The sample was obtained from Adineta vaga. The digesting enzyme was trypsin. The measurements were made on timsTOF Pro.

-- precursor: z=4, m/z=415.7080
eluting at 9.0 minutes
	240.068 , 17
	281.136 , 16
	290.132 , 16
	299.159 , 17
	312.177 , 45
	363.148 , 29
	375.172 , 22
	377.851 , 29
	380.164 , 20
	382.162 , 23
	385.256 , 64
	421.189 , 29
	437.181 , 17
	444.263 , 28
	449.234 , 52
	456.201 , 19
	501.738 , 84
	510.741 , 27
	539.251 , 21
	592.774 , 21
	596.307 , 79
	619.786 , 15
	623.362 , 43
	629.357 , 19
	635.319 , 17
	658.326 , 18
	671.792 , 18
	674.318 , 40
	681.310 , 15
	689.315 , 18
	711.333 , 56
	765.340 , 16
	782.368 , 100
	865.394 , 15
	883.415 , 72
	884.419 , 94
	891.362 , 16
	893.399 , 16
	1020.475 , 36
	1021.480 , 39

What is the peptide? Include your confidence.
* IAVNNQHTADFHHR | 0.99

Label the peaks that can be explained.
y2 +HR at 312.177, y3 +H at 449.234, y4 +F at 596.307, y5 +D at 711.333, y6 +A at 782.368, y7 +T at 883.415, y8 +H at 1020.475, y8(2+) at 510.741, y6-NH3 at 765.340, y8-H2O(2+) at 501.738, internal NQH at 380.164, y8+i at 1021.480

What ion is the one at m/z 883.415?
The peak at m/z 883.415 is y7: the last 7 residues (TADFHHR), charge 1+.

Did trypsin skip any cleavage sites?
The peptide contains none.